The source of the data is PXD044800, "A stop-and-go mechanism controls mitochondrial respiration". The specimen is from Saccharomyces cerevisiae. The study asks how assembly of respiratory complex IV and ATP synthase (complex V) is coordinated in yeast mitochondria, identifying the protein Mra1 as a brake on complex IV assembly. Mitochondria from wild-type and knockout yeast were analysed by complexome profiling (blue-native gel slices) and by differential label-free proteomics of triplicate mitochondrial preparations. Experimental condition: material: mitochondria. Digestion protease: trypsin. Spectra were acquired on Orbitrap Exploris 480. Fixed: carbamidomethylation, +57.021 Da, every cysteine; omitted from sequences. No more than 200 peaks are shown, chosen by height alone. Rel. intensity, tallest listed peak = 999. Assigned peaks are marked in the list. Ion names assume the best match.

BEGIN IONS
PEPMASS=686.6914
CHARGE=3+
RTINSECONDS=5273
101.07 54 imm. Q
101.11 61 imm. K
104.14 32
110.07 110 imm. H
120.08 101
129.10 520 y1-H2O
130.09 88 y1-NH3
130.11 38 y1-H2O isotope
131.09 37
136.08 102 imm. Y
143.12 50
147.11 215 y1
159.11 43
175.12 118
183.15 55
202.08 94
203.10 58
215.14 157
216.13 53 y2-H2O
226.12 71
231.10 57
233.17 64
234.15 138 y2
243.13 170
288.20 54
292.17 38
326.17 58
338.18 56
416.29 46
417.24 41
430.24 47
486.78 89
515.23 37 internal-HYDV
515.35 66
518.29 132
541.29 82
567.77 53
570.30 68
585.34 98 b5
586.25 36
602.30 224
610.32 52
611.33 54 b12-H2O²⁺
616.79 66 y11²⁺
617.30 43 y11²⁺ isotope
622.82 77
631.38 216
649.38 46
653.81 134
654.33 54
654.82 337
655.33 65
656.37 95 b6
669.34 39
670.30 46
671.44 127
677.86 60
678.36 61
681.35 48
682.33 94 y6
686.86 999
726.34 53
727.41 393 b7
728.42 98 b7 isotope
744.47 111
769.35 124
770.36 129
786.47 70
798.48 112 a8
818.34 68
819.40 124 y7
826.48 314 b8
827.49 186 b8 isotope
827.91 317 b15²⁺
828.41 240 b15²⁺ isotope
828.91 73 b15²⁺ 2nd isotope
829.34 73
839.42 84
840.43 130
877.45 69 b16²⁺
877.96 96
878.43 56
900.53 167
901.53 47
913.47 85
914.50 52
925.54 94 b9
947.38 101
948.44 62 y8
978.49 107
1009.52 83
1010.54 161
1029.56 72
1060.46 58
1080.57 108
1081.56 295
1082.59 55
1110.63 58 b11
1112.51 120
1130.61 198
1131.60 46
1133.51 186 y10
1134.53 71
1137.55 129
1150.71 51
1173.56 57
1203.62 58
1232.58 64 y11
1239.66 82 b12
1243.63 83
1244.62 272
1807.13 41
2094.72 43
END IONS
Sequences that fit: {"SRLLDAAVVGQEHYDVASK": "99%"}
Modified residues: none
Elemental formula: C89H144N26O30
Intensity explained: 35%
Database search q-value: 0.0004
Protein: ATP synthase subunit beta, mitochondrial (ATP2, P00830)
Position in protein: 388-406
Species: Saccharomyces cerevisiae
Observed mass: 2057.052 Da
Residues whose order the peaks leave open: S1-D5, G10-Q11, Y14-D15
Further peaks fit a co-eluting peptide: LETENDGVVGLVK, 2+, precursor 686.87. Ions: b2 243.13, y4 416.29, y5 515.35, y7 671.44, y8 786.47, y10 1029.56, y11 1130.61